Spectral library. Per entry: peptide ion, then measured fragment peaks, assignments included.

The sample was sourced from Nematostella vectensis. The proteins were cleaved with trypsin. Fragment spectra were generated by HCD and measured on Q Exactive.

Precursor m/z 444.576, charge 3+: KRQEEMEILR
97.931	10	?
97.937	11	?
101.071	16	immonium Q
102.055	44	immonium E
104.053	43	immonium M
110.072	42	?
112.087	7	immonium R-NH3
129.102	33	?
130.065	7	?
158.093	9	y1-NH3
169.133	19	?
175.119	93	y1
181.060	7	?
197.128	26	?
200.618	21	?
214.153	14	?
219.148	20	?
221.642	20	?
224.139	8	?
226.081	10	?
229.629	21	?
235.118	25	?
246.157	21	?
249.145	10	?
259.147	7	?
263.142	17	b4-NH3++
268.175	8	b2-NH3
271.176	9	y2-NH3
273.145	11	?
288.203	53	y2
299.656	8	?
313.665	10	?
327.663	37	b5-NH3++
340.196	9	?
349.704	7	?
357.188	8	?
359.028	60	?
359.239	19	?
363.697	54	?
393.183	8	b6-NH3++
400.229	66	?
401.287	79	y3
401.696	11	b6++
431.274	7	?
432.897	21	?
438.576	18	precursor-H2O+++
438.901	30	precursor-NH3+++
466.221	14	b7++
501.276	41	?
512.314	7	y4-H2O
530.331	100	y4
572.355	18	?
593.301	10	y9-H2O++
599.292	9	?
602.312	10	y9++
603.347	9	?
617.303	23	?
642.357	11	?
643.377	6	?
654.321	23	b5-NH3
661.368	44	y5
671.344	16	b5
697.395	27	?
716.431	6	?
Match probability: 99%

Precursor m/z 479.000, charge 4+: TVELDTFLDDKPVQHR
132.081	6	?
159.092	25	?
173.114	4	?
173.129	77	a2
175.119	23	y1
189.087	4	internal-DT-CO
197.129	18	internal-PV
201.123	27	b2
203.121	12	?
206.075	4	?
215.139	18	?
217.081	7	internal-DT
221.128	7	?
225.123	10	?
226.118	16	?
229.118	9	internal-VE
233.165	7	?
244.106	4	?
244.129	10	internal-DK
305.176	8	?
312.177	8	y2
318.680	8	y5++
323.134	3	?
324.145	6	?
330.163	13	b3
340.149	4	?
342.157	9	?
346.139	8	?
359.155	3	internal-DDK
382.729	26	y6++
407.221	16	?
420.185	8	?
423.185	4	?
439.140	3	?
440.242	28	y3
441.198	8	?
455.262	4	?
456.164	10	?
456.754	18	?
461.905	4	?
472.287	62	?
497.758	42	y8++
499.209	7	?
522.277	7	y4-NH3
527.201	12	?
539.305	7	y4
554.298	49	y9++
609.343	12	?
619.324	7	y5-NH3
627.833	18	y10++
636.358	100	y5
641.309	4	b6-H2O
664.248	3	?
678.357	10	y11++
681.280	7	?
735.868	14	y12++
756.421	4	?
764.460	12	y6
813.437	21	?
867.350	6	?
879.486	4	y7
912.506	9	?
913.493	4	?
994.501	9	y8
Match probability: 99%

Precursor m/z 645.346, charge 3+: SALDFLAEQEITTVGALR
136.076	13	?
147.113	4	?
157.097	9	internal-VG
159.077	25	b2
159.092	8	?
169.134	9	?
173.128	4	internal-TV-CO
175.120	18	y1
185.129	4	internal-AL
187.144	7	internal-IT-CO
197.128	8	internal-IT-H2O
199.181	4	?
200.140	3	?
201.087	11	internal-AE
201.124	15	internal-TV
215.139	11	internal-IT
229.118	9	internal-LD
235.108	8	internal-DF-CO
240.098	12	internal-EQ-H2O
244.166	4	a3
249.124	4	?
253.055	4	?
258.108	16	internal-EQ
261.159	4	internal-FL
263.102	9	internal-DF
271.177	4	y2-NH3
272.160	4	b3
274.103	8	?
288.203	7	y2
300.155	4	internal-ALD
310.212	3	?
329.145	4	internal-AEQ
359.241	9	y3
369.138	3	?
369.177	7	b4-H2O
376.187	12	internal-LDF
387.188	14	b4
416.261	90	y4
447.224	10	internal-ALDF
458.187	10	internal-AEQE
506.264	4	a5
515.333	37	y5
516.245	13	b5-H2O
532.203	5	?
534.258	12	b5
535.309	7	y10-H2O++
571.271	4	?
616.378	49	y6
629.333	8	b6-H2O
647.338	12	b6
681.407	9	?
697.810	4	?
699.416	4	y7-H2O
717.425	100	y7
719.418	4	?
747.350	9	?
803.393	4	?
830.513	35	y8
859.937	3	?
860.436	7	?
946.454	4	?
959.555	14	y9
1104.521	16	b10
1216.653	7	y11
Match probability: 99%

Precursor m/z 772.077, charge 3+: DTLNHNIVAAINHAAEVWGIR
159.092	8	immonium W
175.119	25	y1
197.129	8	?
242.149	8	internal-VAA
251.151	10	?
252.110	10	?
252.863	11	?
254.114	18	?
261.159	11	?
277.118	39	?
304.166	42	?
361.220	25	?
367.198	9	?
390.204	11	?
433.208	48	?
468.246	21	?
476.248	11	?
519.775	23	y9++
525.272	18	b10++
555.306	9	?
576.800	8	y10++
613.302	41	?
624.338	10	y11-H2O++
636.687	20	?
669.334	32	?
693.362	34	?
704.350	9	?
707.362	10	b13++
726.389	57	?
740.375	10	?
741.387	20	?
749.905	23	?
759.411	10	y6
760.732	8	?
762.392	8	?
762.895	32	?
766.395	50	precursor-NH3+++
767.061	8	?
808.406	9	b7
810.452	10	y15++
816.437	9	?
830.449	42	y7
835.971	8	?
836.461	25	?
839.479	10	?
857.458	9	?
867.474	18	y16++
885.500	34	?
901.489	40	y8
912.461	23	?
953.507	22	?
978.505	9	b9
993.501	8	?
1010.534	100	?
1038.548	19	y9
1049.541	23	b10
1059.526	19	?
1109.597	37	?
1110.617	25	?
1121.546	21	?
1152.596	21	y10
1160.571	8	?
1238.644	20	?
1276.678	9	b12
Match probability: 99%